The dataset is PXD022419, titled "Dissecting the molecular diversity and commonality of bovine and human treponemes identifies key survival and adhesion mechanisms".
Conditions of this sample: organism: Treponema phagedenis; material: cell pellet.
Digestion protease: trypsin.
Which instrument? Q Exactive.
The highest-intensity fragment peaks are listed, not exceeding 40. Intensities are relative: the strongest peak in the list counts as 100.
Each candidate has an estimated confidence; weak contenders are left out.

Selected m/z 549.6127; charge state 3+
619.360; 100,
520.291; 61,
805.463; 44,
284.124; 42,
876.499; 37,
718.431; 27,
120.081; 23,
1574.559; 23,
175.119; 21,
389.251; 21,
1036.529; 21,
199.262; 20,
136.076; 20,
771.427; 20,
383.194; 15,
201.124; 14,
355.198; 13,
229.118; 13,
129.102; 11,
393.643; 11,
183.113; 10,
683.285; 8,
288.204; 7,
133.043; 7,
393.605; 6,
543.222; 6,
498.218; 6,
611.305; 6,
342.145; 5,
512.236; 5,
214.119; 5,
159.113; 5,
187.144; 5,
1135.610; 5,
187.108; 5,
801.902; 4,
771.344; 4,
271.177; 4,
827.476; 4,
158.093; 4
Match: IDPADVC[Carbamidomethyl]ASVVMTLR
Chance of being right: 99%
Next best: none close
Modifications: carbamidomethylation on C7 | Formula: C69H119N19O23S2 | Calculated mass: 1645.8168 Da | Precursor error: -0.3 ppm | Order not shown by the fragments: I1-D2, P3-D5
Assignments: y1 175.12, y2 288.20, y3 389.25, y4 520.29, y5 619.36, y6 718.43, y7 805.46, y8 876.50, y9 1036.53, b2 229.12, b5 512.24, b6 611.31, b7 771.34, y1-NH3 158.09, y2-NH3 271.18, a2 201.12, SV-CO internal 159.11, SV internal 187.11, DPA internal 284.12, PADV internal 383.19, PADVC[Carbamidomethyl] internal 543.22, imm C(cam) 133.04